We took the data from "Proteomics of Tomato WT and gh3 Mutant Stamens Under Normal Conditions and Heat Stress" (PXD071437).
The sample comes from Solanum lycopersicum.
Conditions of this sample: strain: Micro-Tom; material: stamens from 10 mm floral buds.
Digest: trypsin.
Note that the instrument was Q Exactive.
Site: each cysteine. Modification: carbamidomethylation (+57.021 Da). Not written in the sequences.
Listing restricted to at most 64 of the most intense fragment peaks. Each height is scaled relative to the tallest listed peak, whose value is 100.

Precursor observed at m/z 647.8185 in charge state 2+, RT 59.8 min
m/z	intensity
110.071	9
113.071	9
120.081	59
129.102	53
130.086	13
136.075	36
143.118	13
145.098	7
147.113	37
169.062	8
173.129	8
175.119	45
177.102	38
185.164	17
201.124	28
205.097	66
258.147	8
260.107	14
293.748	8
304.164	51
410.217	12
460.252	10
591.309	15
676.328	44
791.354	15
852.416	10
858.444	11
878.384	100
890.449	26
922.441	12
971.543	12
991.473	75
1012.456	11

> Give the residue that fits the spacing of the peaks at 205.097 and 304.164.
Delta = 99.067; match: valine (V) (residue mass 99.068).

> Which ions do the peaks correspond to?
175.119 y1+ +R, 460.252 y4+ +GID, 676.328 y6+ +SE, 791.354 y7+ +D, 878.384 y8+ +S, 991.473 y9+ +I, 205.097 b2+ +GF, 304.164 b3+ +V, 177.102 a2+, 173.129 internal IS-CO, 201.124 internal IS, 120.081 imm(F)

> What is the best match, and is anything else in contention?
GFVISDSEGIDR - 99%

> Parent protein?
Beta-glucosidase (A0A3Q7GRN1), residues 1333 to 1344.